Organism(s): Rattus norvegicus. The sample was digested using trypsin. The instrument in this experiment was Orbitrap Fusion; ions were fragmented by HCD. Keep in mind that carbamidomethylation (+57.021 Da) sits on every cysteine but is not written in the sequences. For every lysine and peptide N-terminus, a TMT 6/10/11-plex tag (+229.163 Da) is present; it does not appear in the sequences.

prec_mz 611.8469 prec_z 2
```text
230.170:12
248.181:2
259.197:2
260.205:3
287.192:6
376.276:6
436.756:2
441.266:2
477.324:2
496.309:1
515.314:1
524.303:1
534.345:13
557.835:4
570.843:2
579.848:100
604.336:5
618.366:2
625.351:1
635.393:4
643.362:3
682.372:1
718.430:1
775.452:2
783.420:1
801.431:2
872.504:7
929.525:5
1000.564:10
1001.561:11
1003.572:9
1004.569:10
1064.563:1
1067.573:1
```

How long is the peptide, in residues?
The peptide has 8 residues.

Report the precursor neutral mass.
Neutral mass = 2 × (m/z − 1.00728) = 1221.679 Da.

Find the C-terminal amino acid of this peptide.
Lysine, symbol K.

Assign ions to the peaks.
  230.170 whole tag
  259.197 a1
  287.192 b1
  376.276 y1
  441.266 b3
  477.324 y2
  524.303 b4-CH4SO
  534.345 y3
  579.848 precursor-CH4SO++
  618.366 y4-NH3
  625.351 b5-CH4SO
  635.393 y4
  682.372 b6-CH4SO
  718.430 y5-CH4SO
  775.452 y6-CH4SO
  783.420 b7-CH4SO
  872.504 y7-CH4SO

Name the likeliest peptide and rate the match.
GPGM(ox)TGTK
Posterior probability: 0.99

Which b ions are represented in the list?
b1 and b3.

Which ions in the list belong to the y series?
y1, y2, y3 and y4.

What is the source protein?
RNA-binding protein 10 (Rbm10, P70501), residues 387 to 394.